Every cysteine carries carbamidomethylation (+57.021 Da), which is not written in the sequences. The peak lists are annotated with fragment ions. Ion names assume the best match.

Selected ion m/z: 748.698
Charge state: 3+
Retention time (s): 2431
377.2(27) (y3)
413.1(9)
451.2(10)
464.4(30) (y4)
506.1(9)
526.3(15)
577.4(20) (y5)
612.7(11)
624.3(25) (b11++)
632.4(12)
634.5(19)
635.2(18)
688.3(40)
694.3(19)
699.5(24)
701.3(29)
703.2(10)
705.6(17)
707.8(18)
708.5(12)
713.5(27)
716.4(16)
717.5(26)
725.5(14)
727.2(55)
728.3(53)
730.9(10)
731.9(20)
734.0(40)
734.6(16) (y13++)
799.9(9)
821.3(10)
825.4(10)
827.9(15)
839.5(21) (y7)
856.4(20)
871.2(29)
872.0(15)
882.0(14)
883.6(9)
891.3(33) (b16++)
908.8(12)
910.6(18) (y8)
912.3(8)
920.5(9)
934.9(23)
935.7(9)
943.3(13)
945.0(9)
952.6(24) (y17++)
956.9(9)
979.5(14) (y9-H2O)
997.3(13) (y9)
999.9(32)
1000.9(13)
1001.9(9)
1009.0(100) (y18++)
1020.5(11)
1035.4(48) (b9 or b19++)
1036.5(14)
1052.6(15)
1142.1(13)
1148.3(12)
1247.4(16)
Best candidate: NILGYTDEELVSADFISDSR
Estimated probability: 99%
PTMs: none; Molecular formula: C97H150N24O37; Matched intensity: 30%; Bond coverage: 9 of 19; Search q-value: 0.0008; Source protein: Glyceraldehyde-3-phosphate dehydrogenase, glycosomal (P22512); Residues: 287-306; Organism: Trypanosoma brucei; Residues the ladder does not order: N1-I2, G4-D7, E8-V11, D14-F15, D18-R20

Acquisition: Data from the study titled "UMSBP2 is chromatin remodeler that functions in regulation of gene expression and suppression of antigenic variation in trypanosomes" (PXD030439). Organism: Trypanosoma brucei. Sample details: material: cell lysate; treatment: affinity pull-down with TbUMSBP2 bait; extract: high-salt eluate, SDS-PAGE gel band, tryptic digest. Digestion was done with trypsin. Precursors were fragmented using CID; instrument: LTQ Orbitrap. Fragments were measured at unit resolution, so match them within 0.5 m/z.